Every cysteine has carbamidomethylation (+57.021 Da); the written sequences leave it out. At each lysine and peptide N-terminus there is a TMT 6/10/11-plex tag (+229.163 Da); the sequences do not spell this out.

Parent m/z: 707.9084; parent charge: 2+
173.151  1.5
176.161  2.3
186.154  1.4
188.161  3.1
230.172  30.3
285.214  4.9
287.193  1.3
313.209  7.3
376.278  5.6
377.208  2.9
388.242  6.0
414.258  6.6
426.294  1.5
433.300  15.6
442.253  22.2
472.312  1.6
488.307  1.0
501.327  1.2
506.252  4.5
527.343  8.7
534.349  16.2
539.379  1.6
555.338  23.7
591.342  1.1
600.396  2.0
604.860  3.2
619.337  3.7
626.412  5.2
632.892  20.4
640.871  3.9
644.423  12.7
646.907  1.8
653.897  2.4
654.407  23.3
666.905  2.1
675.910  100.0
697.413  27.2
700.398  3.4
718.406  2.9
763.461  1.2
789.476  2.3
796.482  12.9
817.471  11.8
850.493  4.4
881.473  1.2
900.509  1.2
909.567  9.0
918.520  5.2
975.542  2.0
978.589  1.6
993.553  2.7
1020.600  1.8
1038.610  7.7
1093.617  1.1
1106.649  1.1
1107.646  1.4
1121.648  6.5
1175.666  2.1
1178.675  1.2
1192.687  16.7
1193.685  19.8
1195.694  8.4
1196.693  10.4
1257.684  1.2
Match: M[Oxidation]ELVYTGK
Probability: 99%
Mods: oxidation on M1; Chemical formula: C58[13C]8H109N11[15N]2O18S; Theoretical neutral mass: 1413.7943 Da; Share of listed intensity explained: 64%; Bonds covered: 7 of 7; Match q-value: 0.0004; Protein match: phosphoribosylaminoimidazolesuccinocarboxamide synthase (Dhaf_0799, B8FWX6); Species: Desulfitobacterium hafniense; Precursor neutral mass: 1413.802 Da; Order not shown by the fragments: none
Peak labels: y1 (376.278), y2 (433.300), y3 (534.349), y4 (697.413), y5 (796.482), y6 (909.567), y7 (1038.610), b1 (377.208), b2 (506.252), b3 (619.337), b4 (718.406), b5 (881.473), y7-H2O (1020.600), b2-CH4SO (442.253), b3-CH4SO (555.338), b4-CH4SO (654.407), b4-H2O (700.398), b5-CH4SO (817.471), b6-CH4SO (918.520), b7-CH4SO (975.542), a3 (591.342), p-CH4SO++ (675.910), intact tag (230.172)

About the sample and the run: The sample material stems from Desulfitobacterium hafniense DCB-2. Sample details: strain: DCB-2; material: cells; extract: OFF-Gel peptide fraction; fraction: 06. The digestion used trypsin. Spectra were recorded on Orbitrap Fusion Lumos using HCD fragmentation.